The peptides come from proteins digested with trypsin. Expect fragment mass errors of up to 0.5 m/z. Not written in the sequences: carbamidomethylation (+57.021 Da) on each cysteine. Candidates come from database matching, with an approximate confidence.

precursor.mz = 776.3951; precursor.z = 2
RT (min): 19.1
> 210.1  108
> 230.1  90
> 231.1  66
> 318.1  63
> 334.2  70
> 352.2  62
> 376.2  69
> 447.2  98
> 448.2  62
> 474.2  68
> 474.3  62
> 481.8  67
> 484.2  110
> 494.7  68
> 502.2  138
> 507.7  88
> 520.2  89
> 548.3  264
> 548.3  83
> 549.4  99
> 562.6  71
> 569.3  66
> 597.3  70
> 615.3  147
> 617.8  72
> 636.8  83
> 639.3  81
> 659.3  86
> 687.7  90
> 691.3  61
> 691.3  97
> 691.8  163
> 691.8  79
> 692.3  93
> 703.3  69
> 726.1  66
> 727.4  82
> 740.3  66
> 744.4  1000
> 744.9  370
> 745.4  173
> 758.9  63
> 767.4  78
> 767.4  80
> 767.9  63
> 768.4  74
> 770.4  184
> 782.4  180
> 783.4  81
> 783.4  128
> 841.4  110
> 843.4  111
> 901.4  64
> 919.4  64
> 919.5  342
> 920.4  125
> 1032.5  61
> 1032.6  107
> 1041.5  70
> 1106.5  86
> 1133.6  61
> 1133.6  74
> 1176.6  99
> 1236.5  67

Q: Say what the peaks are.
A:
919.5 y(8)
548.3 y(5)
770.4 b(7)
782.4 y(7)
691.8 y(12)++
615.3 b(6)-H2O
502.2 b(5)-H2O
920.4 y(8) isotope
841.4 b(8)
1032.6 y(9)
1176.6 b(11)
447.2 y(4)
520.2 b(5)
507.7 y(9)-H2O++
783.4 y(7) isotope
639.3 b(12)++
767.4 prec-H2O++
1133.6 y(10)
617.8 y(11)++
376.2 y(3)
703.3 b(13)++
901.4 y(8)-H2O
318.1 b(3)

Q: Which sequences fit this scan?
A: GLM[Oxidation]TTIHAYTATQK [0.99]